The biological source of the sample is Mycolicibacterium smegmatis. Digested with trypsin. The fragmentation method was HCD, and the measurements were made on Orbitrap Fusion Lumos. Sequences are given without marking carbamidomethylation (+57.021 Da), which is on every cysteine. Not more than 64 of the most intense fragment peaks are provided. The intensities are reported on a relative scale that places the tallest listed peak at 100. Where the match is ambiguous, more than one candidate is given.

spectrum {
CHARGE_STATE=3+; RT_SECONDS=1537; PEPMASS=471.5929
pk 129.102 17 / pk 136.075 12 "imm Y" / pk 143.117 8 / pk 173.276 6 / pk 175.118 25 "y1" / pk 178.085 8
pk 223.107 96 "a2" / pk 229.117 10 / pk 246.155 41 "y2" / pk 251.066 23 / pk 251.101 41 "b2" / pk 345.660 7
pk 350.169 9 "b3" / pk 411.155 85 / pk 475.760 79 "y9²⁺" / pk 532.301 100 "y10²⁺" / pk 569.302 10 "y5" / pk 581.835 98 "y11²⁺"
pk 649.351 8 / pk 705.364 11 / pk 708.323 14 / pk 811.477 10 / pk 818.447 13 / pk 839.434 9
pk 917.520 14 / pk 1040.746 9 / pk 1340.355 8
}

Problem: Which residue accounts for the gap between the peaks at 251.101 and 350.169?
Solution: The interval measures 99.068 and matches valine (V), residue mass 99.068.

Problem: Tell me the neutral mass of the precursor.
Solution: First m/z − 1.00728, then × 3: 1411.757 Da.

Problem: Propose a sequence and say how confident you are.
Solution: SYVLGAPRPPEAR
P(correct): 0.99

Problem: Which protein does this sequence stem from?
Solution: DUF5318 domain-containing protein (MSMEG_6901, A0R7G3), residues 133 to 145; it is shared, with other genes numbering 1.

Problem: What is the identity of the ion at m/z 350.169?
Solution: The annotation at m/z 350.169 is b3, which stands for the first 3 residues (SYV), charge 1+.

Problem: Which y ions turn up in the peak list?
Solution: y1, y2, y5, y9, y10 and y11.

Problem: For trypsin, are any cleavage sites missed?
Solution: Count: 0.